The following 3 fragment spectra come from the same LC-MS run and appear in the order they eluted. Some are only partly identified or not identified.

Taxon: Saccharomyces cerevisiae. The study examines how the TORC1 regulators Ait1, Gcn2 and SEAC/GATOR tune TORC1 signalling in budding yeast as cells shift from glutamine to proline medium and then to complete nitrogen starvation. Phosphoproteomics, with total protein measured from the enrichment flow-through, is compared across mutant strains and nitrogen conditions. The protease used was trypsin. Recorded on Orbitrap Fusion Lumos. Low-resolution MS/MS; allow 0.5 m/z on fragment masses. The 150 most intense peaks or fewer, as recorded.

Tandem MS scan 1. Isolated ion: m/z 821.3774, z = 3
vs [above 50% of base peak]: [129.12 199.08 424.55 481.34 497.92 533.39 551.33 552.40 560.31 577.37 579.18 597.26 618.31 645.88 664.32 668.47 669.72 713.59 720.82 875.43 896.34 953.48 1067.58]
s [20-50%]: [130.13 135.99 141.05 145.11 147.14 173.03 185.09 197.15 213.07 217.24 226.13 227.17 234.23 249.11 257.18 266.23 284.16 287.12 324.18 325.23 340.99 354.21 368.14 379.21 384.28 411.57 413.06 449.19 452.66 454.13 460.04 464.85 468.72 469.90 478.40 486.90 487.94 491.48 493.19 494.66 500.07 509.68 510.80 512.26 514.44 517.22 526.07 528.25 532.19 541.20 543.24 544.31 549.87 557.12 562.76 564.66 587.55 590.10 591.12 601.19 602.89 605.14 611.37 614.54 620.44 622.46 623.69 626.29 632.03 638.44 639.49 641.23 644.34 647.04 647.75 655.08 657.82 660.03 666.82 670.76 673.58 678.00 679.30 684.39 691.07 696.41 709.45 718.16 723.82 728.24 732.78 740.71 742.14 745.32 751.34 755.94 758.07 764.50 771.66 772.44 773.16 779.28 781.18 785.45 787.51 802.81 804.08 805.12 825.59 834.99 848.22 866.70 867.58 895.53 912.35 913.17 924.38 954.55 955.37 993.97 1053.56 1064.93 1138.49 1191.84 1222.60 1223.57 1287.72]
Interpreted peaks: y1+ +K at 147.14; y3+ +MT at 379.21; y5+ +PT at 577.37; y6+ +S at 664.32; y7+ +D at 779.28; y9+ +SS at 953.48; y10+ +N at 1067.58; y12++ +TA at 620.44; b7+ at 751.34; b11+ at 1222.60; b4-NH3+ at 449.19; b8-H3PO4++ at 384.28; b11-H3PO4++ at 562.76; a3+ at 325.23; y11+ or y21++ at 1138.49; y9+ iso1 at 954.55; b11+ iso1 at 1223.57
Best match: KGS[+79.9663]IIGDNQQTTANSSDSPTMTK as its M+1 isotope
Estimated confidence: 95%
Elemental formula: C95H162N29O43PS; Bond coverage: 9 of 22

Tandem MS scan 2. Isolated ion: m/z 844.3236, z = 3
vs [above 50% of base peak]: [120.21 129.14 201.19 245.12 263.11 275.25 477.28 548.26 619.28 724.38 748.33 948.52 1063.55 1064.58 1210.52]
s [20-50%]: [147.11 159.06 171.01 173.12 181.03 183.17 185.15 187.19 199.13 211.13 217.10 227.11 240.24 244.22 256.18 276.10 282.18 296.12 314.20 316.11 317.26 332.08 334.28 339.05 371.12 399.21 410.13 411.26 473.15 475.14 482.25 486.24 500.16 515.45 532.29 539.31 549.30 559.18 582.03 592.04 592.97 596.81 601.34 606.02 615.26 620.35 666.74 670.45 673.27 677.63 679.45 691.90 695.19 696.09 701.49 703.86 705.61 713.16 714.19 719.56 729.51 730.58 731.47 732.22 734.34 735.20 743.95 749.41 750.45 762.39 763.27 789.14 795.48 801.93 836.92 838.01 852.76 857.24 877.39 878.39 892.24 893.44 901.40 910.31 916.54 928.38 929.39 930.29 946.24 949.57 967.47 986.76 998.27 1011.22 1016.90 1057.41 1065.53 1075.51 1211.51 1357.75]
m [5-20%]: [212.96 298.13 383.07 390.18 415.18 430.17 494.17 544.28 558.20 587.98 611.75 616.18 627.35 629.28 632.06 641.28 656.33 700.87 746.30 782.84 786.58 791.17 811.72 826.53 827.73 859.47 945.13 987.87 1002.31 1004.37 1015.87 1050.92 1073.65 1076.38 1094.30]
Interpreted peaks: y1+ +K at 147.11; y2+ +K at 275.25; y3+ +D at 390.18; y4+ +S at 477.28; y5+ +A at 548.26; y6+ +A at 619.28; y7+ +E at 748.33; y8+ +E at 877.39; y9+ +A at 948.52; y10+ +D at 1063.55; y11+ +F at 1210.52; y11++ at 606.02; y12++ +F at 679.45; y13++ +E at 743.95; y15++ +AD at 836.92; b2+ +ES at 217.10; b3+ +D at 332.08; b12++ at 734.34; b15++ +DAE at 892.24; y1-H2O+ at 129.14; y6-H2O+ at 601.34; b9-H3PO4+ at 946.24; b11-H3PO4++ at 611.75; parent-H2O+++ at 838.01; immonium F at 120.21; y5+ iso1 at 549.30; y8+ iso1 at 878.39; y9+ iso1 at 949.57; y10+ iso1 at 1064.58; y11+ iso1 at 1211.51
Best match: ESDEDS[+79.9663]DADEFFDAEEAASDKK as its M+1 isotope
Estimated confidence: 95%
Elemental formula: C100H145N24O51P; Bond coverage: 16 of 21

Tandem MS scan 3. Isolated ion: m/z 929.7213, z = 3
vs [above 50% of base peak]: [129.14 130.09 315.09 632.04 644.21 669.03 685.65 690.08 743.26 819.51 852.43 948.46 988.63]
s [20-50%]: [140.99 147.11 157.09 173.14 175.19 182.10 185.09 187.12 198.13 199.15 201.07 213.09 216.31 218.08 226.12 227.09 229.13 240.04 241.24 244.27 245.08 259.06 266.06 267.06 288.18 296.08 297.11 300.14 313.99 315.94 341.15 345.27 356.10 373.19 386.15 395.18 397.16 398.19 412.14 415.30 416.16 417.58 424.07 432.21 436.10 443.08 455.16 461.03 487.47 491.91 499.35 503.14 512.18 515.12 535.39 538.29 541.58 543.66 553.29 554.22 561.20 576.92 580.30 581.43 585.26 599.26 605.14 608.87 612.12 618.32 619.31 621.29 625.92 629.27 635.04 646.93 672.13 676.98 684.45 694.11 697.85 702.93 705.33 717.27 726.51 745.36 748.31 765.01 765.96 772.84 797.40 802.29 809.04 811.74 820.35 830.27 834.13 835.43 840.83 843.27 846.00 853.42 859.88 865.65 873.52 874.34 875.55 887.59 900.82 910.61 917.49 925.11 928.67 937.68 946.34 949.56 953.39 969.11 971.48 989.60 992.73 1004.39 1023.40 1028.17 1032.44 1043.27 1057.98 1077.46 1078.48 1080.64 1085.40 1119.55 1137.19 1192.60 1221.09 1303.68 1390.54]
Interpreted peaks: y1+ +R at 175.19; y2+ +L at 288.18; y3+ +G at 345.27; y5+ +ES at 561.20; y7+ +EE at 819.51; y8+ +E at 948.46; y9+ +E at 1077.46; y10+ +D at 1192.60; b2+ +QD at 244.27; b9+ at 1004.39; b2-H2O+ at 226.12; b6-H2O+ at 629.27; b12-H3PO4++ at 684.45; y4+ or b4+ at 432.21; y7+ iso1 at 820.35; y9+ iso1 at 1078.48
Best match: QDSTSKLEDFFS[+79.9663]EDEEEEESGLR as its M+1 isotope
Estimated confidence: 65%
Other candidates: QDSTS[+79.9663]KLEDFFSEDEEEEESGLR as its M+1 isotope (20%); QDST[+79.9663]SKLEDFFSEDEEEEESGLR as its M+1 isotope (10%)
Localization is not certain.